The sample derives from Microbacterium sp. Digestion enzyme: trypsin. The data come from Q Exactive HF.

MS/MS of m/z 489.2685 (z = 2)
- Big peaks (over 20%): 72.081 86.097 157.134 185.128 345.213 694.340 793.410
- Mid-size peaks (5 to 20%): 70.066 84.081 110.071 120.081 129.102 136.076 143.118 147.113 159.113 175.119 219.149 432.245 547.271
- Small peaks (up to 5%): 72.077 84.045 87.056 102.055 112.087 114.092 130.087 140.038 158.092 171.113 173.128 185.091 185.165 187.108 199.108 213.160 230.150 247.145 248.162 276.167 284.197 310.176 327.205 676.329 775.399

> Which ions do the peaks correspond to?
147.113 -> y_1, 248.162 -> y_2, 345.213 -> y_3, 432.245 -> y_4, 547.271 -> y_5, 694.340 -> y_6, 793.410 -> y_7, 185.128 -> b_2, 284.197 -> b_3, 129.102 -> y_1-H2O, 130.087 -> y_1-NH3, 230.150 -> y_2-H2O, 327.205 -> y_3-H2O, 676.329 -> y_6-H2O, 775.399 -> y_7-H2O, 157.134 -> a_2, 171.113 -> int(PT-CO), 185.091 -> int(SP), 185.165 -> int(IV-CO), 199.108 -> int(PT), 213.160 -> int(IV), 219.149 -> int(VF-CO), 247.145 -> int(VF), 70.066 -> imm P, 72.081 -> imm V, 84.081 -> imm K-NH3, 86.097 -> imm L/I, 120.081 -> imm F

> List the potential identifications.
AIVFDSPTK (0.99)